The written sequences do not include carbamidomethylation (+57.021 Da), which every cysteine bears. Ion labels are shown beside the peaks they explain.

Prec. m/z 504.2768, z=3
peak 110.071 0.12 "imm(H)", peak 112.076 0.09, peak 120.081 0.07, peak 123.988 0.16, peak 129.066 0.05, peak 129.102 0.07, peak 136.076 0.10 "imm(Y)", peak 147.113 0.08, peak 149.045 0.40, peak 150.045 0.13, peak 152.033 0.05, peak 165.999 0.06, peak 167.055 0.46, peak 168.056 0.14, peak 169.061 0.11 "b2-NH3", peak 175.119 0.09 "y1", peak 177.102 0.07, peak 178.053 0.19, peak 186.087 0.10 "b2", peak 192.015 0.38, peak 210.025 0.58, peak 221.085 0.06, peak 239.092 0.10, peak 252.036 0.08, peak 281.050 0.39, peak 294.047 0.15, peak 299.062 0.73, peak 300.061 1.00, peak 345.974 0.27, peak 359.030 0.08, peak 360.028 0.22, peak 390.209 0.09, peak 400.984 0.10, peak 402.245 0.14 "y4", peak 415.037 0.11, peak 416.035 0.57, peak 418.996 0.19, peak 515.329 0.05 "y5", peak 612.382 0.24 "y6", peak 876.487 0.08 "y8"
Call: GQNVVHTYPLGIGR, 90%
Modifications: none
Formula: C67H107N21O19
Error: +2.2 ppm
Share of listed intensity explained: 13%
Cleavages seen: 6 of 13
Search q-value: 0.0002
Measured neutral mass: 1509.809 Da
Order taken from the database: G1-Q2, N3-H6, T7-Y8, G11-G13

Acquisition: Peptides were produced with trypsin as the protease. MS/MS acquired on Orbitrap Fusion. The software merged each recognised isotope cluster into one peak at charge 1.